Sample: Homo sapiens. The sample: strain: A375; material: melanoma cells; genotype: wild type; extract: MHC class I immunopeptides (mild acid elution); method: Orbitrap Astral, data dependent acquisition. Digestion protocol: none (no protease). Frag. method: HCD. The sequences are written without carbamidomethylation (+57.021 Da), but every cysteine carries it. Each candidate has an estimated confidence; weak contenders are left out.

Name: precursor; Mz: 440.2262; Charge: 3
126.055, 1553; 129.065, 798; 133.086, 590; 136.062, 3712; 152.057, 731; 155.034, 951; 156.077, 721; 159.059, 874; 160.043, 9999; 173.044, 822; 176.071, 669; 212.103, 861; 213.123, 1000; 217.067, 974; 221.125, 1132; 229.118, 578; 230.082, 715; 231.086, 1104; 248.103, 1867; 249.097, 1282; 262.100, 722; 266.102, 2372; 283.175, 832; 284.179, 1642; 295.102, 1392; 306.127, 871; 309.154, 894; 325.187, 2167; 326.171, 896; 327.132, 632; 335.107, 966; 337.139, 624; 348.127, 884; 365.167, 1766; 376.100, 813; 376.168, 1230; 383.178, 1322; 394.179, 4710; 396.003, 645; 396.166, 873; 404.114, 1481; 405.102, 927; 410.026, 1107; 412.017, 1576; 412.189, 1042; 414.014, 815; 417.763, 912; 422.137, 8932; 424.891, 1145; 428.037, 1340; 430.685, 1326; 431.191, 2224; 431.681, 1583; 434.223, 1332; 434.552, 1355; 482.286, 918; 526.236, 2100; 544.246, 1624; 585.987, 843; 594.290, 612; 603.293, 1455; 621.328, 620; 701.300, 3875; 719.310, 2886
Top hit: [Gln->pyro-Glu]-QDEEKNKKFGL
Reliability: 0.65
Lower-ranked matches: IDPSTGERFPVT (0.05); another sequence or form (0.30)
Assignments, assuming the first: y7++ at 417.763; p-H2O+++ at 434.223; p-NH3+++ at 434.552; y8++ at 482.286; b10++ at 594.290